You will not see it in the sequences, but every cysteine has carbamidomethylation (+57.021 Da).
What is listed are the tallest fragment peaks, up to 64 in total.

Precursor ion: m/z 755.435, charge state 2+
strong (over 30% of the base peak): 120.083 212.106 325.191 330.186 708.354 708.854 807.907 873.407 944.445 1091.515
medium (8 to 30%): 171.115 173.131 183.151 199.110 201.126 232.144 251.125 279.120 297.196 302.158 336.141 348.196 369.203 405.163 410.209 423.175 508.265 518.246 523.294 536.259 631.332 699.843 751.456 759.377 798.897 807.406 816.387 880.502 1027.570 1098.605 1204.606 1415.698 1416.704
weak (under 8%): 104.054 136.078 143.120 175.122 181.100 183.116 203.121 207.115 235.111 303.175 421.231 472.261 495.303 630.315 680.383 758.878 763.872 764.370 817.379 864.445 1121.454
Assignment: LGIQAFEPILVD(-18.01)GR
Probability: 70%
What each peak is: y1 = 175.122, y2 = 232.144, y7 = 751.456, y8 = 880.502, y9 = 1027.570, y10 = 1098.605, b2 = 171.115, a2 = 143.120, imm F = 120.083

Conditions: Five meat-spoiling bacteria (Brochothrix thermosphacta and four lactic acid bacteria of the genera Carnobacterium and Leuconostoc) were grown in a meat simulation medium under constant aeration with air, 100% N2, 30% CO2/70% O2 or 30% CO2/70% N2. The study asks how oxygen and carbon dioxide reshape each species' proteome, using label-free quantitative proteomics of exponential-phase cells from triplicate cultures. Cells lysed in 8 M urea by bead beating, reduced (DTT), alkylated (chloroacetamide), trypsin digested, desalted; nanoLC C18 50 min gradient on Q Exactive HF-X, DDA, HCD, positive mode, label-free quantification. Sample conditions: material: bacterial cells; medium: meat simulation medium; time: exponential growth phase. Cleavage enzyme: trypsin. MS/MS on Q Exactive HF-X, fragmentation by HCD.